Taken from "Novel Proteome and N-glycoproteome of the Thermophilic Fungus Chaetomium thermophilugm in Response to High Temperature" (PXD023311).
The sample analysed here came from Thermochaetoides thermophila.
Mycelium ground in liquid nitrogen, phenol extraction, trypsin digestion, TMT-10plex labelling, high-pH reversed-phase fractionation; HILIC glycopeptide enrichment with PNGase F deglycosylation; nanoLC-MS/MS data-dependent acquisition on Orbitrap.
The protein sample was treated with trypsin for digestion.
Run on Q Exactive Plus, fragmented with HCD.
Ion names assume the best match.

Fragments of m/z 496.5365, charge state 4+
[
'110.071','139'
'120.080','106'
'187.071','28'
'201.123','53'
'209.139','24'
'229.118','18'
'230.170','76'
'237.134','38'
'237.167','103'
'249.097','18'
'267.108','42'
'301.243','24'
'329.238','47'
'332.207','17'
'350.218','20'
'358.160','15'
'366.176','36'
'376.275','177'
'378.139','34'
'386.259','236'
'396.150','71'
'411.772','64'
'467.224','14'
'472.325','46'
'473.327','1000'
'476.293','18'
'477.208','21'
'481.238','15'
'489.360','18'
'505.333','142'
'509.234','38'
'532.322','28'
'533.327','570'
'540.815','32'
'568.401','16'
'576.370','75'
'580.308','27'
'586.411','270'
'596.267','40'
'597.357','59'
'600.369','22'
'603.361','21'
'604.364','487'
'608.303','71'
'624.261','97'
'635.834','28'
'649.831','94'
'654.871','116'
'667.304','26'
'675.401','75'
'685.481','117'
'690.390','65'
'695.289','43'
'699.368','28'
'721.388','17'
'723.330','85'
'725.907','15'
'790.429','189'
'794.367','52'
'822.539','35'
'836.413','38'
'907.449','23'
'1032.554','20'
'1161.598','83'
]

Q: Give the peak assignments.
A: 110.071 H immonium, 120.080 F immonium, 187.071 internal AD, 201.123 internal DI-CO, 209.139 internal HV-CO, 229.118 internal DI, 230.170 whole tag, 237.134 internal HV, 237.167 y2²⁺, 249.097 internal EH-H2O, 267.108 internal EH, 301.243 a1, 329.238 b1, 350.218 internal HVI, 358.160 internal DIE, 366.176 internal EHV, 376.275 y1, 378.139 internal EEH-H2O, 386.259 b2, 396.150 internal EEH, 411.772 y5²⁺, 473.327 y2, 476.293 y6²⁺, 505.333 a3, 509.234 internal IEEH, 533.327 b3, 540.815 y7²⁺, 568.401 y3-H2O, 576.370 a4, 586.411 y3, 597.357 y8²⁺, 604.364 b4, 649.831 b10²⁺, 654.871 y9²⁺, 675.401 b5, 685.481 y4, 690.390 y10²⁺, 699.368 b11²⁺, 725.907 y11²⁺, 790.429 b6, 822.539 y5, 1032.554 b8, 1161.598 b9

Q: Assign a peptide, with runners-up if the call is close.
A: (+229.16)-VGFAADIEEHVIPK(+229.16)
Estimated confidence: 99%
Alternative assignments: none

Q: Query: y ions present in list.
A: y1, y2, y3, y4, y5, y6, y7, y8, y9, y10 and y11.

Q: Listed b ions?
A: b1, b2, b3, b4, b5, b6, b8, b9, b10 and b11.